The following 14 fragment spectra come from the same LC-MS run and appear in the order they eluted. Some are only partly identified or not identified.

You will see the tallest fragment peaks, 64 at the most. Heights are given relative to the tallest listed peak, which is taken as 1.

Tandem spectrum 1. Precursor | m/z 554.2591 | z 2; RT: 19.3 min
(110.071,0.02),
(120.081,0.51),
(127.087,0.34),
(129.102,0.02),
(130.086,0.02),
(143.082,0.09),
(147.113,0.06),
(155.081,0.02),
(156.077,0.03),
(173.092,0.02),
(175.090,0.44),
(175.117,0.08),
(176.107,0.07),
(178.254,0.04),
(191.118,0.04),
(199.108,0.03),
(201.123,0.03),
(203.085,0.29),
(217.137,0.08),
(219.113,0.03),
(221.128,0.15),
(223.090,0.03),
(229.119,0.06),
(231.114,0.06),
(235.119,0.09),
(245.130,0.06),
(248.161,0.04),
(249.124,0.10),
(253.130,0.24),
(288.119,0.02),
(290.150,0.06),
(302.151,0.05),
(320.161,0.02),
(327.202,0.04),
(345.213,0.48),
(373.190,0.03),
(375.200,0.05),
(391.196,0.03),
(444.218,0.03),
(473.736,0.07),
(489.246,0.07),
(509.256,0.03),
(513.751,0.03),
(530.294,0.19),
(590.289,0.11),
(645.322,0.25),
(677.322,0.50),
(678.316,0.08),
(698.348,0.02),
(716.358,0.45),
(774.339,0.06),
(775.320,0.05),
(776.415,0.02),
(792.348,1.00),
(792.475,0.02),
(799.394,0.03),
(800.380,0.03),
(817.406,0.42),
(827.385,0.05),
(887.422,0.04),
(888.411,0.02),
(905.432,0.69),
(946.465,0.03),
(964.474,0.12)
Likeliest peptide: AMIN(deam)STNAER (confidence 0.99)
Share of listed intensity explained: 44%; Bonds covered: 7 of 9; Observed mass: 1106.504 Da
What each peak is:
175.09: a2+
175.12: y1+
201.12: internal-IN(deam)-CO
203.09: b2+
217.14: internal-MI-CO
229.12: internal-IN(deam)
245.13: internal-MI
375.20: y3+
444.22: y8-H2O++
489.25: y4+
590.29: y5+
677.32: y6+
774.34: y7-H2O+
775.32: y7-NH3+
792.35: y7+
887.42: y8-H2O+
888.41: y8-NH3+
905.43: y8+

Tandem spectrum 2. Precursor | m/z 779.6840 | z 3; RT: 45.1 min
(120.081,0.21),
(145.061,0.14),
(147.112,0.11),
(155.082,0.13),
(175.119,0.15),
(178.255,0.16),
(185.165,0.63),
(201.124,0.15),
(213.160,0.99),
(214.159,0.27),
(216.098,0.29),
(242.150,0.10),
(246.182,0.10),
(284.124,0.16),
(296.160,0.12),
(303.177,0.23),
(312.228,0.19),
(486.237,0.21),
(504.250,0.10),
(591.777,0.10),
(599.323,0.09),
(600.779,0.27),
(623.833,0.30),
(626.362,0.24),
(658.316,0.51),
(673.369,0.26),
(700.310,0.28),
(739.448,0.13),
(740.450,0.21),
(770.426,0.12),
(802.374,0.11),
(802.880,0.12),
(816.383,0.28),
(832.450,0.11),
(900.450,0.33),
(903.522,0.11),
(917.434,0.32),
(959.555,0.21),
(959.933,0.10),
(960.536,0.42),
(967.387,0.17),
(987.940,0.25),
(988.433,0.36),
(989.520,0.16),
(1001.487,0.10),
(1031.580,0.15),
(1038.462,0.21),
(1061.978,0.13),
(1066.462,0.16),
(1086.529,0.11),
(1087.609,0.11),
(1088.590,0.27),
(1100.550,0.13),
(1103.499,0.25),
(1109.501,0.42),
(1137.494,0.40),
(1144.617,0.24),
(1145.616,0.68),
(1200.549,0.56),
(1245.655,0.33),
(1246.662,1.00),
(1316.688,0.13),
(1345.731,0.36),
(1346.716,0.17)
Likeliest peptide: SGAFGGQEGPGVAPGETGTPEEQR with a sodium ion in place of a proton (+21.982 Da) (unlocalised) (confidence 0.90)
Observed mass: 2336.030 Da
What each peak is:
120.08: immonium F
145.06: b2+
175.12: y1+
216.10: b3+
284.12: internal-PGE
303.18: y2+
591.78: y11-H2O++
600.78: y11++
658.32: y5+
816.38: y7+
917.43: y8+
967.39: b11+
987.94: y20++
988.43: y20++ isotope
1038.46: a12+
1066.46: b12+
1103.50: y10+
1109.50: a13+
1137.49: b13+
1200.55: y11+

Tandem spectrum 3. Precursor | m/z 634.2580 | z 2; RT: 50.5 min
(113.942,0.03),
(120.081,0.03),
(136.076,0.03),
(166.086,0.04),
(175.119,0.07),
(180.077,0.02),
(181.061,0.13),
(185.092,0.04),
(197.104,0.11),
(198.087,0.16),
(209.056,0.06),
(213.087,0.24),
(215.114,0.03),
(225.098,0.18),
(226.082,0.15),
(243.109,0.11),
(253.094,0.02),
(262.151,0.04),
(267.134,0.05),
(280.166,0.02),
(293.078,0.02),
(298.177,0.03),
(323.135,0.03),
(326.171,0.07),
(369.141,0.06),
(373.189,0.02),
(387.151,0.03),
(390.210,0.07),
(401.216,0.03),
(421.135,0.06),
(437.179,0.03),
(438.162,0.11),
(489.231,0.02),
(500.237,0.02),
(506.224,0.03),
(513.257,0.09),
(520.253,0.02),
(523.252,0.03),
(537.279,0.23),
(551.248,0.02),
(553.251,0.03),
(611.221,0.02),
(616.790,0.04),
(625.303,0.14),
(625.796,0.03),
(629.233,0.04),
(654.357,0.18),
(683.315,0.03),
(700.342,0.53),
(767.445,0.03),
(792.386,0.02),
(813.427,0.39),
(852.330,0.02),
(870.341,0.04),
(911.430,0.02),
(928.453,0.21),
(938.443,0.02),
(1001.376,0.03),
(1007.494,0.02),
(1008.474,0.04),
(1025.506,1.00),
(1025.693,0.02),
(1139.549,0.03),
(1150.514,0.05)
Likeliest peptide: DHAGM(ox)TPSGMTF (confidence 0.80); alternatively anything else (confidence 0.20)
Observed mass: 1266.501 Da
What each peak is:
120.08: immonium F
166.09: y1+
225.10: a2+
253.09: b2+
267.13: y2+
611.22: b6-H2O+
629.23: b6+
852.33: b9-H2O+
870.34: b9+
1001.38: b10+

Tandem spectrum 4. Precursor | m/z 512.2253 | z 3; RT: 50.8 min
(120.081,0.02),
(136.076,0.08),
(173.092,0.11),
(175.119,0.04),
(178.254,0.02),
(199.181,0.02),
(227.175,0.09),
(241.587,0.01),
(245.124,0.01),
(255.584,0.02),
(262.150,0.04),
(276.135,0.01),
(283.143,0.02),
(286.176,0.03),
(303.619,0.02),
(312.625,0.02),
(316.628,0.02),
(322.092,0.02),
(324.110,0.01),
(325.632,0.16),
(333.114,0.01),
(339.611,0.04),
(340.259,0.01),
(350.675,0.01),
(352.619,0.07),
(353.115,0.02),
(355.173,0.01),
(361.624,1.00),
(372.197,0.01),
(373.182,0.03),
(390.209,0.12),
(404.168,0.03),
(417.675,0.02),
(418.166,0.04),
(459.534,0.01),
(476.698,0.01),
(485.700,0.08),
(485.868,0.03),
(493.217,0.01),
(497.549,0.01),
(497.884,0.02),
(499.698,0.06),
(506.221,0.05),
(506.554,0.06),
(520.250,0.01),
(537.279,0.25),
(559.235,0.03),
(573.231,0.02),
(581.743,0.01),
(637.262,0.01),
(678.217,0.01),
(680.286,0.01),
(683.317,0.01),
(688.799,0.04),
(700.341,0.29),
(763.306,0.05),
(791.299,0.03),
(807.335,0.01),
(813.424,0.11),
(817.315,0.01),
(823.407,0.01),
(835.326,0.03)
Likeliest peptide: GTAQNPDIYFQSR with a calcium ion in place of two protons (+37.947 Da) (unlocalised) (confidence 0.90)
Observed mass: 1533.654 Da
What each peak is:
120.08: immonium F
136.08: immonium Y
175.12: y1+
245.12: y2-NH3+
262.15: y2+
350.68: y5++
372.20: y3-H2O+
373.18: y3-NH3+
390.21: y3+
459.53: y11+++
493.22: y12+++
506.22: prec-H2O+++
506.55: prec-NH3+++
520.25: y4-NH3+
537.28: y4+
680.29: y11-NH3++
683.32: y5-NH3+
688.80: y11++
700.34: y5+
807.34: a8+
813.42: y6+
817.32: b8-H2O+
835.33: b8+

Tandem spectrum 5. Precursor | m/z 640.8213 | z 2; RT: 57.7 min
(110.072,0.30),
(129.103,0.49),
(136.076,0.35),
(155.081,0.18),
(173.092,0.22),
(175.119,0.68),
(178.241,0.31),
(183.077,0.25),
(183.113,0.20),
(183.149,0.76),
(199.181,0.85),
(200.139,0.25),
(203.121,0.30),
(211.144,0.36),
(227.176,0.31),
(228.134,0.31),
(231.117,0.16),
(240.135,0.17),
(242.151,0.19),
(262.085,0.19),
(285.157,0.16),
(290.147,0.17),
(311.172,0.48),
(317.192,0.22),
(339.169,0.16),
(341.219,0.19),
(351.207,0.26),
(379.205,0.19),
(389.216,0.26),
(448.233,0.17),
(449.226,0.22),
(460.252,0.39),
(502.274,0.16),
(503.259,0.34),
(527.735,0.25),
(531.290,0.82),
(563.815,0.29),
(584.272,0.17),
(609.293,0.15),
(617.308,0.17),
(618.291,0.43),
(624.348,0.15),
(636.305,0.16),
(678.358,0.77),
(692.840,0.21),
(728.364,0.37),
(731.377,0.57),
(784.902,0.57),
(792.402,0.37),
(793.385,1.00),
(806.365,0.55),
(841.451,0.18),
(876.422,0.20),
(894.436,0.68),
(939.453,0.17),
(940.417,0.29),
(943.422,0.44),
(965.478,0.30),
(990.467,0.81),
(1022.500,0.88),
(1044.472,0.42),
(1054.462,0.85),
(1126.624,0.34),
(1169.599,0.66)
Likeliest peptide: ILNM(ox)N(deam)FAAVDR (confidence 0.95)
Share of listed intensity explained: 34%; Bonds covered: 9 of 10; Observed mass: 1279.628 Da
What each peak is:
175.12: y1+
199.18: a2+
227.18: b2+
242.15: internal-AAV
290.15: y2+
341.22: b3+
389.22: y3+
460.25: y4+
527.74: y9++
531.29: y5+
678.36: y6+
793.39: y7+
876.42: y8-CH4SO+
940.42: y8+
990.47: y9-CH4SO+
1054.46: y9+

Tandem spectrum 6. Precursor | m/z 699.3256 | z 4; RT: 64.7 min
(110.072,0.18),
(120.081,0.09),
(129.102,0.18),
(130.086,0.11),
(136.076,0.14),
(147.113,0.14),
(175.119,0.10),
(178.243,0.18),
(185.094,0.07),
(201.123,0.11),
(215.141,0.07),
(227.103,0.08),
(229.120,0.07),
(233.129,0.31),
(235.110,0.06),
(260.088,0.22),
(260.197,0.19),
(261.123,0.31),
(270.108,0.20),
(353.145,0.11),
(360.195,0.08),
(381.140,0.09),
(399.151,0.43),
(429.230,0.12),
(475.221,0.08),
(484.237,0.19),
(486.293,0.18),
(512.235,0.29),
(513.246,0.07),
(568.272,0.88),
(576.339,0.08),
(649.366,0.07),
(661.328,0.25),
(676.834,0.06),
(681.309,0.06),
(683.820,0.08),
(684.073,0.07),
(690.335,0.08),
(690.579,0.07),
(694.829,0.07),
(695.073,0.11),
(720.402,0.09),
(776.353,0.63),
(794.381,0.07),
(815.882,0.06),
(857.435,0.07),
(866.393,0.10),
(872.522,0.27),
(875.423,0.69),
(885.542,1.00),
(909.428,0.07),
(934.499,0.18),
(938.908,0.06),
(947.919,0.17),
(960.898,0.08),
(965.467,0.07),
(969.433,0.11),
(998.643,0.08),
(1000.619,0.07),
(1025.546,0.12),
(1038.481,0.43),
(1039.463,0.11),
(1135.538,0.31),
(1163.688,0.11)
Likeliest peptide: QTEGTGINVYTHGEMLPAHAYPELK plus a calcium ion in place of two protons (+37.947 Da), site not determined (confidence 0.40); alternatively anything else (confidence 0.60)
Observed mass: 2793.273 Da
What each peak is:
110.07: immonium H
129.10: y1-H2O+
130.09: y1-NH3+
136.08: immonium Y
147.11: y1+
260.20: y2+
399.15: b4-NH3+
429.23: y7++
486.29: y4+
649.37: y5+
694.83: prec-H2O++++
695.07: prec-NH3++++
720.40: y6+
815.88: y14++
857.44: y7+
866.39: y15++
938.91: y16-H2O++
947.92: y16++
960.90: b18-NH3++
969.43: b18++
1025.55: y9+

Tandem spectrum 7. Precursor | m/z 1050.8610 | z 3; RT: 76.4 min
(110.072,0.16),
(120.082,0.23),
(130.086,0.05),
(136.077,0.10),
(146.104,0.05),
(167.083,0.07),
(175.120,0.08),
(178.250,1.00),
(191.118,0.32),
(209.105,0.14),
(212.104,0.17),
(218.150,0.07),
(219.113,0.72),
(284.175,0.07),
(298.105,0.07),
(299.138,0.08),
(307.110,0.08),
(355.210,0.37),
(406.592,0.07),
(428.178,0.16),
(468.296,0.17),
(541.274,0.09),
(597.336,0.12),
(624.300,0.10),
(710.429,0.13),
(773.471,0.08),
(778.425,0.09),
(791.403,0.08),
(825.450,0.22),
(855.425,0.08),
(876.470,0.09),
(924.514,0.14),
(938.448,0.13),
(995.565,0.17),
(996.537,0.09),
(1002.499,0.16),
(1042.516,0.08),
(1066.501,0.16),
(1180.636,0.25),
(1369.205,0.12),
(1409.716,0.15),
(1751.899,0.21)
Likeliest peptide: FALPNSEIM(ox)IHQPMGGTQGQAVDIEIHAK at M+2 (confidence 0.75); alternatively FALPNSEIMIHQPM(ox)GGTQGQAVDIEIHAK at M+2 (confidence 0.15); alternatively anything else (confidence 0.10)
Observed mass: 3149.561 Da (M+2 peak)
What each peak is under the best match:
110.07: immonium H
120.08: immonium F
130.09: y1-NH3+
191.12: a2+
209.11: internal-HA
212.10: internal-PN
218.15: y2+
219.11: b2+
299.14: internal-PNS
355.21: y3+
428.18: internal-PNSE
468.30: y4+
597.34: y5+
710.43: y6+
825.45: y7+
855.43: b8-NH3+
924.51: y8+
995.57: y9+
1180.64: y11+
1409.72: y13+
1751.90: y17+

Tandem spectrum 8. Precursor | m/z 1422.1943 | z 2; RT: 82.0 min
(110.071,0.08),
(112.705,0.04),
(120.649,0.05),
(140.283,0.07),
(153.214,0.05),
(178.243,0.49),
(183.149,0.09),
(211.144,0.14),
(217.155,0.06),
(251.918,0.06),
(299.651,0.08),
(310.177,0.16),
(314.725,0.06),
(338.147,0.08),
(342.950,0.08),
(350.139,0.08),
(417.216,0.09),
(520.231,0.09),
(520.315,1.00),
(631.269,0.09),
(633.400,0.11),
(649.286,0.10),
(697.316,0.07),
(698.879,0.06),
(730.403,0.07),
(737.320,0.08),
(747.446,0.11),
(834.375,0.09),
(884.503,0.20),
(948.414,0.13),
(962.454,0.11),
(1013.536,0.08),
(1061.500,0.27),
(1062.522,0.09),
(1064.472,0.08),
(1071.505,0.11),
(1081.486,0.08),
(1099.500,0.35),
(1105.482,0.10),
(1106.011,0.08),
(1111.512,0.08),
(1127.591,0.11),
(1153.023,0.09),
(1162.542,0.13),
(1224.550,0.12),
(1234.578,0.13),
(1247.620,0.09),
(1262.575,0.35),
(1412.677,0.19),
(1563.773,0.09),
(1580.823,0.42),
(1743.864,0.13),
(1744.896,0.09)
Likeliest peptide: EYGLEGIEAHYPNEINEHNLPLYK at M+1 (confidence 0.99)
Share of listed intensity explained: 62%; Bonds covered: 12 of 23; Observed mass: 2842.374 Da (M+1 peak)
What each peak is:
110.07: immonium H
183.15: internal-LP-CO
211.14: internal-LP
310.18: y2+
338.15: internal-EAH
350.14: b3+
520.32: y4+
631.27: b6-H2O+
633.40: y5+
649.29: b6+
697.32: internal-PNEINE
747.45: y6+
884.50: y7+
962.45: b9+
1013.54: y8+
1081.49: b10-H2O+
1099.50: b10+
1105.48: b19++
1127.59: y9+
1153.02: b20-H2O++
1234.58: a11+
1262.58: b11+
1412.68: prec-H2O++
1563.77: y13-NH3+
1580.82: y13+
1743.86: y14+

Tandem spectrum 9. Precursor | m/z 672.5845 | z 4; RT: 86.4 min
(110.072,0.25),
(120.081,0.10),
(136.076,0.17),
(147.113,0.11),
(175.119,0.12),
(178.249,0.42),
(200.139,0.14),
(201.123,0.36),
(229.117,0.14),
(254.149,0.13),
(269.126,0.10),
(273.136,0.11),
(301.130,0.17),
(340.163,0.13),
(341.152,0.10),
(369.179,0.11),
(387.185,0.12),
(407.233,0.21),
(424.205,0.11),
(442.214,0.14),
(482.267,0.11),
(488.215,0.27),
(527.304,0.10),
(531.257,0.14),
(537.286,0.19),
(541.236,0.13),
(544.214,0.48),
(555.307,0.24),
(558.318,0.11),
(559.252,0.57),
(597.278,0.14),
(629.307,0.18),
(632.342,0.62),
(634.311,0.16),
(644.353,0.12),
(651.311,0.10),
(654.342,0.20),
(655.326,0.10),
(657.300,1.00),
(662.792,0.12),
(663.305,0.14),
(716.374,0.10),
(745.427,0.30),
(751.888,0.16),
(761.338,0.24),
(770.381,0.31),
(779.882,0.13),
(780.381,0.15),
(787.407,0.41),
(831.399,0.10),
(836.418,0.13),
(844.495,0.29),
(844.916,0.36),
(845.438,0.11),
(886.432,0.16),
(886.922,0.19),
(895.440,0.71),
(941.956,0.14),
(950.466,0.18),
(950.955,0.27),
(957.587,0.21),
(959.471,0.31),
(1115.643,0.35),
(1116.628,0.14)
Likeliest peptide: no confident match
Observed mass: 2686.309 Da

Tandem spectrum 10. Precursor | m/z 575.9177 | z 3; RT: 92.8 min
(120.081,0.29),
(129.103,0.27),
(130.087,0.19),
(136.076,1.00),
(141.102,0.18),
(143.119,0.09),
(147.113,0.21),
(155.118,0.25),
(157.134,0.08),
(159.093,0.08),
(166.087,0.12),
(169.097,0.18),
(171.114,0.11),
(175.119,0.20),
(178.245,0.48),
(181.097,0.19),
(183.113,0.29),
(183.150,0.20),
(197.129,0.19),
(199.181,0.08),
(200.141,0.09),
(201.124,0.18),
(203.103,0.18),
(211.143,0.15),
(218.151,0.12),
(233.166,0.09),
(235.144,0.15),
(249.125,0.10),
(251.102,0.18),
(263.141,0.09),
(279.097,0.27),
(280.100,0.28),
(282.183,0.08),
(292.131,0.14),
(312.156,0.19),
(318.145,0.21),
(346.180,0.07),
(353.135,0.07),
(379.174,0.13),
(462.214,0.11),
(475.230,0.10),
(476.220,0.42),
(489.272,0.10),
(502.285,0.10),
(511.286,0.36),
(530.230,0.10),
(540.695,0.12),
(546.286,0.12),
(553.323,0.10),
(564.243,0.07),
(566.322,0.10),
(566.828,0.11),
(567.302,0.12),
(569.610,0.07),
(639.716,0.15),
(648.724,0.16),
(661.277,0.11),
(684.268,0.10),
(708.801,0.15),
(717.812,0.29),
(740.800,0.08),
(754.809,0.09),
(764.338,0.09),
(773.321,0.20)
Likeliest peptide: YQLFDMEDESVLAK, carrying a calcium ion in place of two protons (+37.947 Da) at an undetermined site (confidence 0.40); alternatively anything else (confidence 0.60)
Observed mass: 1724.731 Da
What each peak is:
120.08: immonium F
129.10: y1-H2O+
130.09: y1-NH3+
136.08: immonium Y
147.11: y1+
200.14: y2-H2O+
201.12: y2-NH3+
218.15: y2+
292.13: b2+
530.23: y9++
661.28: y11++
708.80: y12-H2O++
717.81: y12++
773.32: y13-NH3++

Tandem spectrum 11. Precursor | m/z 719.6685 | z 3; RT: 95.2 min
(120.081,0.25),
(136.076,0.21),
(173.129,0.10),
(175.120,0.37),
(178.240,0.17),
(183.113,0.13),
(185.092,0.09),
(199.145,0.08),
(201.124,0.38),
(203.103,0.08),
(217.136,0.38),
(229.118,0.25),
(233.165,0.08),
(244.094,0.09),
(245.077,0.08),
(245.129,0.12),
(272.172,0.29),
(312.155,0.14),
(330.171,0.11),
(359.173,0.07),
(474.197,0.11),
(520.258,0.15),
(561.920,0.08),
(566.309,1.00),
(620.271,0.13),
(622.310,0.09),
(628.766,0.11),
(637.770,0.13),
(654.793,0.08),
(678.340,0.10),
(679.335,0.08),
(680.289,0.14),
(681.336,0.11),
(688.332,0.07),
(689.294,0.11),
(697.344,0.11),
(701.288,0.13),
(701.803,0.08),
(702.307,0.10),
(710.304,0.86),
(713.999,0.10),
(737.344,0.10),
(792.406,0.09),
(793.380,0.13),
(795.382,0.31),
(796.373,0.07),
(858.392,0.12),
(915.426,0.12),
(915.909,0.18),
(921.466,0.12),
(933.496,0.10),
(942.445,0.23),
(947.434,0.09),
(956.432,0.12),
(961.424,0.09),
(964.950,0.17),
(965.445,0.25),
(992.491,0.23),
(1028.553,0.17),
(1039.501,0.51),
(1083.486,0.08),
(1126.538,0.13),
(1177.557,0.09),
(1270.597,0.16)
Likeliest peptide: no confident match
Observed mass: 2155.984 Da

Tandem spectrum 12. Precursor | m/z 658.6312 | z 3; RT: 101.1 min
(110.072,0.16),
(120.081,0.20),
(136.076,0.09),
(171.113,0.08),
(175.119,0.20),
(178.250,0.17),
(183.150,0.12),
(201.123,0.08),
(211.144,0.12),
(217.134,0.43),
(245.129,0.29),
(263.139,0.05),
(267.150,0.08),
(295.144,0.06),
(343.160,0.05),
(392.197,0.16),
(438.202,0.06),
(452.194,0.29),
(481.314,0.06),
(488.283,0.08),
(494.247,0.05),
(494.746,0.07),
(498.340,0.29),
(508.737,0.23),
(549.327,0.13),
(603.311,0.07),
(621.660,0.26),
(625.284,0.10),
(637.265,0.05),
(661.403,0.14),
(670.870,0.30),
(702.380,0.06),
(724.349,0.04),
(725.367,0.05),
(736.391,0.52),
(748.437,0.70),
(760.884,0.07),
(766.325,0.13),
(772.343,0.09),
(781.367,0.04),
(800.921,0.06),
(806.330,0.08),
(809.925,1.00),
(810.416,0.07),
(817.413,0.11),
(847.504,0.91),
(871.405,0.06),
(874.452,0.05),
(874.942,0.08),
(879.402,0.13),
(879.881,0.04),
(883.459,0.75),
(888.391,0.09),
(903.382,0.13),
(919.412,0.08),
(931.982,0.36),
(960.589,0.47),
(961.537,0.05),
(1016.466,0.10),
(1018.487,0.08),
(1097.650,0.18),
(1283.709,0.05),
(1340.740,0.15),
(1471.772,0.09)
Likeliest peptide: TPPFYIDDGIDVDEALR, carrying a calcium ion in place of two protons (+37.947 Da) at an undetermined site (confidence 0.40); alternatively anything else (confidence 0.60)
Observed mass: 1972.872 Da
What each peak is:
120.08: immonium F
136.08: immonium Y
171.11: a2+
175.12: y1+
488.28: y4+
603.31: y5+
702.38: y6+
766.33: y13++
817.41: y7+
879.88: y15-NH3++
888.39: y15++

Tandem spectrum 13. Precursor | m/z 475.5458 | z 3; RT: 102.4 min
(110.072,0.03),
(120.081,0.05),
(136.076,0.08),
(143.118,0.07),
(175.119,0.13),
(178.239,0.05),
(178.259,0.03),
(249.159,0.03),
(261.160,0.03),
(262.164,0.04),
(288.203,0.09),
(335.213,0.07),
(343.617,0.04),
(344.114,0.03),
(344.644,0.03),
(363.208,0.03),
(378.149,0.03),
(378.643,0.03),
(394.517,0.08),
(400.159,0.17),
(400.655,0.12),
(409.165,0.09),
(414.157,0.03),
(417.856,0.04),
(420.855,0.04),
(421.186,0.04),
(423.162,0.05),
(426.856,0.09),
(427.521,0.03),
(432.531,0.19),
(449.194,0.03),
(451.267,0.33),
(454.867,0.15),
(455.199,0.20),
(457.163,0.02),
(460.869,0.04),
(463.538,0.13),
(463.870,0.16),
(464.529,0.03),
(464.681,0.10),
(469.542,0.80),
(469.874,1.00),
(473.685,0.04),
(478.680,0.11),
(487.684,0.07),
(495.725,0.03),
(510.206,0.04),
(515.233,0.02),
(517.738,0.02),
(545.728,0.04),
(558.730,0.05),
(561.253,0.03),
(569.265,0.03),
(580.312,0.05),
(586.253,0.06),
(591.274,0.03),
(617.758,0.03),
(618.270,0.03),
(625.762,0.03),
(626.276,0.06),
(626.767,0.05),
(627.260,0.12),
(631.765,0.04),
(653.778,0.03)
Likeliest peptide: unknown
Observed mass: 1423.616 Da

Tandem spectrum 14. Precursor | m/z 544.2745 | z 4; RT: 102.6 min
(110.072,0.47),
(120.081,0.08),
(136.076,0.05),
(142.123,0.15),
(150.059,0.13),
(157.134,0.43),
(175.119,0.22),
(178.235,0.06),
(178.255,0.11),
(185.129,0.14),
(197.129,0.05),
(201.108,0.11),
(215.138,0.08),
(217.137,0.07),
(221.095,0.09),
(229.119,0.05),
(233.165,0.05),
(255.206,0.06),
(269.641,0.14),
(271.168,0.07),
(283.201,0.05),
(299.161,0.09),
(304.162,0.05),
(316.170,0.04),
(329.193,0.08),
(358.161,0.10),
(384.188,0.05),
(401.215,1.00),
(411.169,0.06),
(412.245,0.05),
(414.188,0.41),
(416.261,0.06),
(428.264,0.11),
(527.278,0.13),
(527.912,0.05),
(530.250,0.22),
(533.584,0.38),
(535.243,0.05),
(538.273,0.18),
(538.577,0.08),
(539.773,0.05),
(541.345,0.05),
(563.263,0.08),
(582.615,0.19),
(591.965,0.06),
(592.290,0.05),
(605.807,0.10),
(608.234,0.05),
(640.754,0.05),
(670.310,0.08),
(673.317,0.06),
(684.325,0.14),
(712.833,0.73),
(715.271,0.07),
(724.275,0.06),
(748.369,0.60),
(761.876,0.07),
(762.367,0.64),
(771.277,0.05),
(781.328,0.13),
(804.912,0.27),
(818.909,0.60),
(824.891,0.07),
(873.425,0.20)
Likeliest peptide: ALMIPGFVGSNIEGVLHPER with a calcium ion in place of two protons (+37.947 Da) (unlocalised) (confidence 0.40); alternatively anything else (confidence 0.60)
Observed mass: 2173.069 Da
What each peak is:
110.07: immonium H
120.08: immonium F
157.13: a2+
175.12: y1+
185.13: b2+
269.64: y4++
304.16: y2+
316.17: b3+
384.19: y3-NH3+
401.22: y3+
538.27: y4+
539.77: prec-H2O++++
582.62: y16+++
673.32: y12++
824.89: y15++
873.43: y16++

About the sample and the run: The biological source of the sample is Moorella thermoacetica ATCC 39073. Recorded for this sample: strain: ATCC 39073. Digest: trypsin. Mass spectrometer: Orbitrap Fusion Lumos. Fragmentation method: HCD.